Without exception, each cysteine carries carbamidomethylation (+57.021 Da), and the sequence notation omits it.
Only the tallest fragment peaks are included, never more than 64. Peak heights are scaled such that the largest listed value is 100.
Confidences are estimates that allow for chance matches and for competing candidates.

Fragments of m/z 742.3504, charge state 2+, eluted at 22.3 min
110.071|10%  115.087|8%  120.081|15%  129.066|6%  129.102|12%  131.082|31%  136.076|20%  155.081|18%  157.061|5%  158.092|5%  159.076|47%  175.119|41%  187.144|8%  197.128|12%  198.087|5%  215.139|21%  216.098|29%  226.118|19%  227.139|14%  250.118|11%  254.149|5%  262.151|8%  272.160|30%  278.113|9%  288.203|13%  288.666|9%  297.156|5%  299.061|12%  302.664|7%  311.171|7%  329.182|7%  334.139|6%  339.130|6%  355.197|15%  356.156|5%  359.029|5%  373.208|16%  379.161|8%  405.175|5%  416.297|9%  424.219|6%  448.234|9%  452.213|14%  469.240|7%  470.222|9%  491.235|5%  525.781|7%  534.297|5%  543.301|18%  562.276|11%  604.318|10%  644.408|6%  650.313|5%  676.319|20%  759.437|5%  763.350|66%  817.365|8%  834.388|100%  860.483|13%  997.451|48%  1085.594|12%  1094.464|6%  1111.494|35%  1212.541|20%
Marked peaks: 175.12 = y1 +R; 288.20 = y2 +L; 448.23 = y3 +C; 562.28 = y4 +N; 676.32 = y5 +N; 763.35 = y6 +S; 834.39 = y7 +A; 997.45 = y8 +Y; 1111.49 = y9 +N; 1212.54 = y10 +T; 159.08 = b2 +SA; 272.16 = b3 +L; 373.21 = b4 +T; 650.31 = b6 +NY; 158.09 = y1-NH3; 817.37 = y7-NH3; 1094.46 = y9-NH3; 254.15 = b3-H2O; 355.20 = b4-H2O; 469.24 = b5-H2O; 470.22 = b5-NH3; 131.08 = a2; 187.14 = LT-CO internal; 197.13 = LT-H2O internal; 198.09 = TN-H2O internal; 215.14 = LT internal; 216.10 = TN internal; 250.12 = NY-CO internal; 278.11 = NY internal; 311.17 = LTN-H2O internal; 329.18 = LTN internal; 379.16 = TNY internal; 136.08 = imm Y
Suggested sequence: SALTNYASNNCLR, 99%
Elemental formula: C60H98N20O22S
Error: -1.5 ppm
Cleavages seen: 11 of 12
Precursor neutral mass: 1482.686 Da
Order not fixed by the main ion series: S1-A2

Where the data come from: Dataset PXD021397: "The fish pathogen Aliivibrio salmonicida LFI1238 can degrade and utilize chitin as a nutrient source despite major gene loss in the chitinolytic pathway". Organism: Aliivibrio salmonicida LFI1238. Recorded for this sample: strain: LFI1238; medium: minimal medium with 1% beta-chitin as sole carbon source; time: mid-exponential phase. Protease: trypsin. Which instrument and fragmentation? Q Exactive and HCD.